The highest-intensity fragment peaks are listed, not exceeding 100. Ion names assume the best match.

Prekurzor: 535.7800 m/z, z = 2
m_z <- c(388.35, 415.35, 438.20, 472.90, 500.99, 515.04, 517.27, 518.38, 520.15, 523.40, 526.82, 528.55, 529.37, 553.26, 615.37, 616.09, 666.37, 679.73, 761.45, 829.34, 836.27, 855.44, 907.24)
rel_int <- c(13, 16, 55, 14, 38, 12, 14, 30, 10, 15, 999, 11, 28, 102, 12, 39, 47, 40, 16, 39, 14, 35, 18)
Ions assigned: y4 = 438.20, y5 +D = 553.26, y6 +L = 666.37, y7 +Y = 829.34, b4 = 518.38, prec-H2O 2+ = 526.82
Assignment: QLYLDGYAK
Conf.: secure
Alternatives: none close
Molecular formula: C50H75N11O15
Calculated monoisotopic mass: 1069.5444 Da
Precursor error: +1.0 ppm
Protein: Leucine--tRNA ligase (leuS, A0A1M6BID4)
Location: 142-150
Species: Butyrivibrio fibrisolvens
Observed mass: 1069.545 Da

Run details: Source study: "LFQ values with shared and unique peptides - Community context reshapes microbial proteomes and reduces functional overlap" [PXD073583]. Conditions of this sample: medium: YCFA medium. Protease: trypsin. The spectra were recorded with CID fragmentation. MS2 resolution: low (0.5 m/z tolerance).